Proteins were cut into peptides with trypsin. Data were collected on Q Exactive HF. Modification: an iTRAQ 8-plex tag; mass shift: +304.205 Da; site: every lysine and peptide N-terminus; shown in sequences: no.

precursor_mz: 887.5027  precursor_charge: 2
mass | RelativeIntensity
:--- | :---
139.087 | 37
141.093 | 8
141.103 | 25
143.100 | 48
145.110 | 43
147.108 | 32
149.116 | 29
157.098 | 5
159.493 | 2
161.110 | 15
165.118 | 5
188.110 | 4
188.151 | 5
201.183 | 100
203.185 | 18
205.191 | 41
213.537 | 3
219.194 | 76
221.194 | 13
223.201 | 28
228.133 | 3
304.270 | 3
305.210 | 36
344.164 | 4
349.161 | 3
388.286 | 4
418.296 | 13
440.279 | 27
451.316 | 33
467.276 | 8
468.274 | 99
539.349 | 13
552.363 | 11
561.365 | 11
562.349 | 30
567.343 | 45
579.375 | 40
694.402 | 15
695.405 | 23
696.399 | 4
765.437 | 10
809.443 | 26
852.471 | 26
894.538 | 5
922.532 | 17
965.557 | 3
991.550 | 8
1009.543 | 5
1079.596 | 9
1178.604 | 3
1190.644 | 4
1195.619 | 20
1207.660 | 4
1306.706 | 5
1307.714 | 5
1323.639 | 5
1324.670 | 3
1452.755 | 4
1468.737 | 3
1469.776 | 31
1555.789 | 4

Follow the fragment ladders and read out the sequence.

For precursor m/z 887.5027 and charge 2+: neutral mass 1772.991 Da.

Start at 19.018 (water plus a proton) and follow the y series from the C-terminus:
y1 451.316: +432.298 = K(+304.21)
y2 579.375: +128.059 = Q
y3 694.402: +115.027 = D
y4 765.437: +71.035 = A
y5 852.471: +87.034 = S
y6 965.557: +113.086 = L/I
y7 1079.596: +114.039 = N
y8 1207.660: +128.064 = Q
Step from the last y ion to MH+: 566.34 = a gap that may be V + Y, after taking off the terminal +304.21 (this step gives no order)

Take a proton (1.007) as the start and read the b series from the N-terminus:
b1 468.274: +467.267 = Y with the terminal +304.21
b2 567.343: +99.069 = V
b3 695.405: +128.062 = Q
b4 809.443: +114.038 = N
b5 922.532: +113.089 = L/I
b ion 1195.619: +273.087 = an unread stretch
Delta (MH+ - H2O - last b): 560.37 = a gap that may be K(+304.21) + Q (this step gives no order)

Answer: the peptide is YVQNLSADQK, with calculated mass 1772.988 Da. The ladders do not distinguish L from I.

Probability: 99%
Peak annotations:
mz,ion
468.274,b1
567.343,b2
579.375,y2
305.210,tag ion
451.316,y1
562.349,y2-17
440.279,a1
809.443,b4
852.471,y5
695.405,b3
1195.619,b8
922.532,b5
694.402,y3
539.349,a2
561.365,y2-18
765.437,y4
1079.596,y7
991.550,b6-18
894.538,a5
1207.660,y8
1178.604,b8-17
228.133,internal VQ
965.557,y6